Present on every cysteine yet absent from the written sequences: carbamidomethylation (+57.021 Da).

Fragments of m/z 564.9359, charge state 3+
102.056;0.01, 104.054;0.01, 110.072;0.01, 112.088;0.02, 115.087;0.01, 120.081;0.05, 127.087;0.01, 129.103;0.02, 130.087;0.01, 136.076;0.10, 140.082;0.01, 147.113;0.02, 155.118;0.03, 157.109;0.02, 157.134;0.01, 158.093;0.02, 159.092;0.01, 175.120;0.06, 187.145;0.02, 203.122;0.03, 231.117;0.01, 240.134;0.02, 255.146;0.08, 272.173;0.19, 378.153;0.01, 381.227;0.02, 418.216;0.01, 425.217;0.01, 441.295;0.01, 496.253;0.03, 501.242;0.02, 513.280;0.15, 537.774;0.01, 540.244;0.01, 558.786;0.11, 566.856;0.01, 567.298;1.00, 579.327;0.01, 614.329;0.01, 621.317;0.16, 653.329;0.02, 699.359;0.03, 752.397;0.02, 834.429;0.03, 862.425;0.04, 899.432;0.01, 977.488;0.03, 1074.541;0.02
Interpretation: GSIASANSDEFINDPR
Assignment confidence: highly likely
Other candidates: nothing close
Mods: none | Elemental formula: C70H109N21O28 | Calculated mass: 1691.7751 Da | Measured neutral mass: 1691.786 Da | Order not shown by the fragments: G1-F11, N13-D14
Assigned peaks:
175.120  y1
272.173  y2
501.242  y4
614.329  y5
157.109  y1-H2O
158.093  y1-NH3
255.146  y2-NH3
240.134  b3-H2O
102.056  E immonium
112.088  R-NH3 immonium
120.081  F immonium

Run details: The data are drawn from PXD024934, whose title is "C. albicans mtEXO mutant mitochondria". This sample is of Candida albicans origin. Sample conditions: material: isolated mitochondria; extract: FASP trypsin digest. The protease used was trypsin. Acquired on LTQ Orbitrap Elite with HCD.